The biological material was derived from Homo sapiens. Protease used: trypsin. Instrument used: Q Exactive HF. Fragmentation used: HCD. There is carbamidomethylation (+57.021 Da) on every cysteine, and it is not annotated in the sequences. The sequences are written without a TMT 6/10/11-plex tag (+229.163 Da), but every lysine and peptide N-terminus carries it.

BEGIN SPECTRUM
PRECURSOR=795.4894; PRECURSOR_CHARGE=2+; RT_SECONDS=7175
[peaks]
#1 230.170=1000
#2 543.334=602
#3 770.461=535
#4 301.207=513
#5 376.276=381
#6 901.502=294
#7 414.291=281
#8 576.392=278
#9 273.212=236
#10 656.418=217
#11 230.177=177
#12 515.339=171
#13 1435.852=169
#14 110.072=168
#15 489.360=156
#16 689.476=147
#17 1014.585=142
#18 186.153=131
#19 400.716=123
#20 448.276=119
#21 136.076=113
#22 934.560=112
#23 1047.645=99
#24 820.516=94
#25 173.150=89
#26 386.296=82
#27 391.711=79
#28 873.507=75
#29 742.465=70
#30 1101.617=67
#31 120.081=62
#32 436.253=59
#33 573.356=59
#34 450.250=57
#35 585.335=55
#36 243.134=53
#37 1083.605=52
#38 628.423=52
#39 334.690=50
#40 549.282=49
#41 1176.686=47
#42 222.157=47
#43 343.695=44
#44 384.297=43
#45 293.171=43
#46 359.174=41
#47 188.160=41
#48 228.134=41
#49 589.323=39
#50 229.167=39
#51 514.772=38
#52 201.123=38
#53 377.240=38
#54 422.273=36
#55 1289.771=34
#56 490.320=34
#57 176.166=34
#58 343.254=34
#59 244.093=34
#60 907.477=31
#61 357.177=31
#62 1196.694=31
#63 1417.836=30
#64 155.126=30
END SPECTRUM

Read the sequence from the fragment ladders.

A precursor at m/z 795.4894 with charge 2+ means a neutral mass of 1588.964 Da.

y series read C-terminus first; origin at water plus a proton (19.018):
y1 376.276: +357.258 = K(+229.16)
y2 489.360: +113.084 = L/I
y3 576.392: +87.032 = S
y4 689.476: +113.084 = L/I
y5 820.516: +131.040 = M
y6 934.560: +114.044 = N
y7 1047.645: +113.085 = L/I
y8 1176.686: +129.041 = E
y9 1289.771: +113.085 = L/I
Gap from the last y ion to MH+: 300.20 = A with the terminal +229.16

Take a proton (1.007) as the start and read the b series from the N-terminus:
b1 301.207: +300.200 = A with the terminal +229.16
b2 414.291: +113.084 = L/I
b3 543.334: +129.043 = E
b4 656.418: +113.084 = L/I
b5 770.461: +114.043 = N
b6 901.502: +131.041 = M
b7 1014.585: +113.083 = L/I
b8 1101.617: +87.032 = S
Taking water and the last b ion from MH+ leaves 470.34 = tentatively K(+229.16) + L/I, order unknown

Matched peptide: ALELNMLSLK. Calculated mass: 1588.963 Da. The masses do not tell L from I, so that choice is not read from the ladders.

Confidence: high
Fragment assignments: 201.12 int LS, 228.13 int LN, 230.17 intact tag, 243.13 int LE, 273.21 a1, 301.21 b1, 357.18 int ELN, 359.17 int LNM, 376.28 y1, 386.30 a2, 414.29 b2, 489.36 y2, 515.34 a3, 543.33 b3, 576.39 y3, 628.42 a4, 656.42 b4, 689.48 y4, 742.47 a5, 770.46 b5, 820.52 y5, 873.51 a6, 901.50 b6, 934.56 y6, 1014.59 b7, 1047.65 y7, 1083.61 b8-H2O, 1101.62 b8, 1176.69 y8, 1196.69 b9-H2O, 1289.77 y9